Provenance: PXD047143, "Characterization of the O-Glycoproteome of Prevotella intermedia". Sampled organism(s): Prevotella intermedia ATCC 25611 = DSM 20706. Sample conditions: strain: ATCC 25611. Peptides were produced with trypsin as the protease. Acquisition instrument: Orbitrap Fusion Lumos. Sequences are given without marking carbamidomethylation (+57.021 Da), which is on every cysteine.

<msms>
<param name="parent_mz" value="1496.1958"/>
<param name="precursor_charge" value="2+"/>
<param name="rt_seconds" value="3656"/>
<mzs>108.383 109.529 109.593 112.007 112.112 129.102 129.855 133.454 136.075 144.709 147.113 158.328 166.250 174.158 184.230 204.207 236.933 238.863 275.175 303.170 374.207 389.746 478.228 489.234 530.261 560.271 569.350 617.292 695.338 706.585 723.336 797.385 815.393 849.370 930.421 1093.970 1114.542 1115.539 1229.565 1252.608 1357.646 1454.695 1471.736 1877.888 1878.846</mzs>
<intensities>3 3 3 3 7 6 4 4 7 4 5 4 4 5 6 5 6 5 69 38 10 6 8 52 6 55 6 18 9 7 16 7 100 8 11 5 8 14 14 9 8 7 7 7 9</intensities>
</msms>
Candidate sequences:
#1 [Delta:H(2)C(2)]-YIADAYSGFTYDQLKDALDPTSGYYK: fairly high
Modifications: an acetaldehyde adduct on the N-terminus
Theoretical neutral mass: 2990.3862 Da
Cleavages seen: 12 of 25
Observed mass: 2990.377 Da
Order taken from the database: Y1-I2, S7-K15, A17-L18, P20-T21, G23-Y25
Annotation:
| m/z | ion |
|---|---|
| 815.393 | y7 |
| 275.175 | a2 |
| 560.271 | b5 |
| 489.234 | b4 |
| 303.170 | b2 |
| 617.292 | y5 |
| 723.336 | b6 |
| 1229.565 | y11 |
| 930.421 | y8 |
| 374.207 | b3 |
| 695.338 | a6 |
| 1114.542 | y10 |
| 849.370 | b8-H2O |
| 136.075 | imm. Y |
| 797.385 | y7-H2O |
| 530.261 | y4 |
| 129.102 | y1-H2O |
| 147.113 | y1 |